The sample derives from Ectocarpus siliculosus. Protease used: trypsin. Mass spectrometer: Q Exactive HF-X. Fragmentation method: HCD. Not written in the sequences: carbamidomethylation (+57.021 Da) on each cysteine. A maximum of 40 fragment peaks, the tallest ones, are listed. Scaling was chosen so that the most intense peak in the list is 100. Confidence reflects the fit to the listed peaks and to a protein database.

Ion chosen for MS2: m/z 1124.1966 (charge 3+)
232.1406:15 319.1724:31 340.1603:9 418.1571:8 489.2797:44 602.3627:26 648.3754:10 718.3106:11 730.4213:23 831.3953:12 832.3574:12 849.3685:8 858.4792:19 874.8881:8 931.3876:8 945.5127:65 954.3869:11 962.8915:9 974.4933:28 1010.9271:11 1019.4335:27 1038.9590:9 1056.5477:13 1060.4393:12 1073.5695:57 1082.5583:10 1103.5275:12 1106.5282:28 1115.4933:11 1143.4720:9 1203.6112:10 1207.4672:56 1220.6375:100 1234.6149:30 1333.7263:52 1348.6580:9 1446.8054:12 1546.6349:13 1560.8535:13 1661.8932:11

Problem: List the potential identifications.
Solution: SGSADVYNHEM(ox)PGGQYTNLLFQSQQLGLSGR 0.99

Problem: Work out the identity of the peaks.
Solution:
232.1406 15 y2
319.1724 31 y3
340.1603 9 int. PGGQ
418.1571 8 b5
489.2797 44 y5
602.3627 26 y6
648.3754 10 none
718.3106 11 none
730.4213 23 y7
831.3953 12 none
832.3574 12 none
849.3685 8 none
858.4792 19 y8
874.8881 8 none
931.3876 8 b9
945.5127 65 y9
954.3869 11 b18-NH3²⁺
962.8915 9 b18²⁺
974.4933 28 none
1010.9271 11 b19-NH3²⁺
1019.4335 27 b19²⁺
1038.9590 9 none
1056.5477 13 y10-NH3
1060.4393 12 b10
1073.5695 57 y10
1082.5583 10 y20²⁺
1103.5275 12 none
1106.5282 28 none
1115.4933 11 none
1143.4720 9 b11-CH4SO
1203.6112 10 y11-NH3
1207.4672 56 b11
1220.6375 100 y11
1234.6149 30 none
1333.7263 52 y12
1348.6580 9 none
1446.8054 12 y13
1546.6349 13 b15
1560.8535 13 y14
1661.8932 11 y15

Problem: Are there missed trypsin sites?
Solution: None were missed.